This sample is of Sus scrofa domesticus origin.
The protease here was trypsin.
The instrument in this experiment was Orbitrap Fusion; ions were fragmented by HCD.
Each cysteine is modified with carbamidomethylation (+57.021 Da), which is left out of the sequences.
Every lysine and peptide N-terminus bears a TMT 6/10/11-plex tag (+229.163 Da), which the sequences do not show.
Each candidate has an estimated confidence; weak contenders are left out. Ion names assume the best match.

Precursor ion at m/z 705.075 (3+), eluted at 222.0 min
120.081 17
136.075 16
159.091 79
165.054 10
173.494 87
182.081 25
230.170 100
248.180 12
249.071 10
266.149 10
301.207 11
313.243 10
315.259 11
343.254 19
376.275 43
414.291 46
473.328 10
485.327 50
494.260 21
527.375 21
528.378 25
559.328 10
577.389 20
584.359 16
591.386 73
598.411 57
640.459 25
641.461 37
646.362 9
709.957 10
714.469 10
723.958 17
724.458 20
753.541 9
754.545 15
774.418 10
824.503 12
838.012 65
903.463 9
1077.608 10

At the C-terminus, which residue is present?
Y = tyrosine.

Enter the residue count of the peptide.
Its length is 15 residues.

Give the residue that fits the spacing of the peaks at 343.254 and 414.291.
The spacing of 71.037 matches alanine (A), whose residue mass is 71.037.

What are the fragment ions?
{"y1": 182.081, "b1": 343.254, "b2": 414.291, "b3": 485.327, "b4": 598.411, "b6": 824.503, "b7++": 591.386, "b10++": 723.958, "b12++": 838.012, "a1": 315.259, "internal-PPA": 266.149, "internal-PPAID": 494.260, "internal-PEK": 584.359, "immonium Y": 136.075, "immonium W": 159.091, "whole tag": 230.170, "b10++ M+1": 724.458}

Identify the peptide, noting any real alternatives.
LAALPEKPPAIDWAY
Confidence: 99%

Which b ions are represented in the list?
b1, b2, b3, b4, b6, b7, b10 and b12.

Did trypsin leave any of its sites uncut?
Count: 0.